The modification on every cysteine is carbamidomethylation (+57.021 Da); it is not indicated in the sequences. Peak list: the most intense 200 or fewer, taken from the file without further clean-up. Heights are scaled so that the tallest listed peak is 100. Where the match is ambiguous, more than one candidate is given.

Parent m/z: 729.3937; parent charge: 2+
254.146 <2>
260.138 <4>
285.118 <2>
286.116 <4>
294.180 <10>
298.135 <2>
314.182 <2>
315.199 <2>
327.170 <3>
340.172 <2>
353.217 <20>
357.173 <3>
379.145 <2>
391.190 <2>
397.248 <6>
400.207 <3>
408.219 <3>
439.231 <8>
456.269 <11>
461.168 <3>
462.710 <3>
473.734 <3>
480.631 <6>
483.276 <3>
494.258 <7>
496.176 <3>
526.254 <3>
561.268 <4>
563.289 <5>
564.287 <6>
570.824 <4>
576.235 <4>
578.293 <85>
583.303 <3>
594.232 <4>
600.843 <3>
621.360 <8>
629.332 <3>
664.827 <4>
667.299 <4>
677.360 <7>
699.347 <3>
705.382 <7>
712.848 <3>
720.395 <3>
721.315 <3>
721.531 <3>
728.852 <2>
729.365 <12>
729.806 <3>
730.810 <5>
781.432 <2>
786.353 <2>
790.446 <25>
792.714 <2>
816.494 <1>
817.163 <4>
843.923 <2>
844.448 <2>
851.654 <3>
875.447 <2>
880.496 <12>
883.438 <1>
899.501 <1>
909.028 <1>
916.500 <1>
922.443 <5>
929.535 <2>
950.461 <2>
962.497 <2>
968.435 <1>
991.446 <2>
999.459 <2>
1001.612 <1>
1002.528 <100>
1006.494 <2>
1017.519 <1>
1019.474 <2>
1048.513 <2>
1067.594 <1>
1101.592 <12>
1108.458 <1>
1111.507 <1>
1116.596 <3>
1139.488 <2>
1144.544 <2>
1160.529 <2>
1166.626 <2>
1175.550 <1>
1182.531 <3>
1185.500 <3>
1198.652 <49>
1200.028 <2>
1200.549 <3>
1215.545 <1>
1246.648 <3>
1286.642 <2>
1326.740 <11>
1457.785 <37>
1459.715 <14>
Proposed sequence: MKPVPDLVP(ox)GNFK [0.75]
Fragment matches:
b2	260.14
P(ox)GN internal	285.12
y2	294.18
b3-NH3	340.17
y3-NH3	391.19
y3	408.22
b4-NH3	439.23
b4	456.27
y5-NH3	561.27
y5	578.29
PVPDLV internal	621.36
y6	677.36
precursor-H2O^2	720.40
b7	781.43
y7	790.45
b8	880.50
y9	1002.53
y10	1101.59
y11	1198.65
y12	1326.74
precursor	1457.79

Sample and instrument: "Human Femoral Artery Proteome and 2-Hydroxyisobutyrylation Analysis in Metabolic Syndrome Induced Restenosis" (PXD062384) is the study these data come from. The sample originates from Homo sapiens. Tissue ground in liquid nitrogen, lysed in Triton X-100 buffer with protease inhibitors, acetone precipitated, trypsin digested, reduced and alkylated, desalted on Strata X SPE; Khib peptide enrichment for the modification analysis; timsTOF Pro LC-MS/MS. enzyme=trypsin. Tandem mass spectra were obtained on timsTOF Pro. Note that fragments of known charge are reported as if singly charged.